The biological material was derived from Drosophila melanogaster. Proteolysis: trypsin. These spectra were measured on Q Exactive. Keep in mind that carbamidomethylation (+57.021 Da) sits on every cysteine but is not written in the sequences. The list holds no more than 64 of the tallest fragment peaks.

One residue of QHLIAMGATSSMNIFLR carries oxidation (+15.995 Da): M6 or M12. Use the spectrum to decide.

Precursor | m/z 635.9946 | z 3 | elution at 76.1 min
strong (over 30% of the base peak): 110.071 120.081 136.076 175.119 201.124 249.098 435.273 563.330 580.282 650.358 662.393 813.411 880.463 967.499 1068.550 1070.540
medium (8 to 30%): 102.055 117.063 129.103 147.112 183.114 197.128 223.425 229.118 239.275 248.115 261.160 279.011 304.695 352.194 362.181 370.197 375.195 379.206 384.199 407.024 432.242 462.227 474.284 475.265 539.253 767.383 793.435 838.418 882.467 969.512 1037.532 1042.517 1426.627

The modification is assigned to M6: QHLIAM[Oxidation]GATSSMNIFLR. What is seen for y6 at 793.435, y8 at 967.499 and y9 at 1068.550 fits M6 and does not fit M12.

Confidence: 99%
Assigned peaks: {"Imm-H": 110.071, "Imm-F": 120.081, "y1": 175.119, "b2-H2O": 248.115, "b2-NH3": 249.098, "internal IF": 261.160, "b3-NH3": 362.181, "b7-H2O^2": 375.195, "b3": 379.206, "b7^2": 384.199, "y3": 435.273, "b4-H2O": 474.284, "b4-NH3": 475.265, "b5": 563.330, "y5": 662.393, "b7": 767.383, "y6": 793.435, "b8": 838.418, "y7": 880.463, "y8": 967.499, "y9": 1068.550}